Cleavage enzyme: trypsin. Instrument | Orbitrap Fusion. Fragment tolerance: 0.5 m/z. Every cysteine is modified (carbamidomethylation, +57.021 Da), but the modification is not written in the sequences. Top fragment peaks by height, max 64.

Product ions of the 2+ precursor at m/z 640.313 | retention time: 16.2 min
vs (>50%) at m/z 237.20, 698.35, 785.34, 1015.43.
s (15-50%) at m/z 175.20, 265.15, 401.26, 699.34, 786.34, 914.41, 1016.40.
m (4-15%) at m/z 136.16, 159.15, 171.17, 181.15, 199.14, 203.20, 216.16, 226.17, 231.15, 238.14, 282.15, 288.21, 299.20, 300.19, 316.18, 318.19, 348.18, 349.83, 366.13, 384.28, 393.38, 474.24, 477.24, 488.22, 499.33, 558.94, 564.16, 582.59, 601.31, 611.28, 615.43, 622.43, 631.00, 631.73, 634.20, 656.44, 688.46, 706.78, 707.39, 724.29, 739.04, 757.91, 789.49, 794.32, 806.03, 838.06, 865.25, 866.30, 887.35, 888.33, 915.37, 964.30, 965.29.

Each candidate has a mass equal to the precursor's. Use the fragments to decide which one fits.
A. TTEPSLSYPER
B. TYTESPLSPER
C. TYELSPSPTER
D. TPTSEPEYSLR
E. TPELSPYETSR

(B)

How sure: 99%
Peaks accounted for: 136.16 imm Y, 175.20 y1, 237.20 a2, 265.15 b2, 348.18 b3-H2O, 349.83 y6++, 366.13 b3, 384.28 y7-H2O++ or y3-NH3, 393.38 y7++, 401.26 y3, 477.24 b4-H2O, 488.22 y4, 499.33 y9-H2O++, 564.16 b5-H2O, 601.31 y5, 698.35 y6, 699.34 y6 isotope, 785.34 y7, 786.34 y7 isotope, 914.41 y8, 915.37 y8 isotope, 1015.43 y9, 1016.40 y9 isotope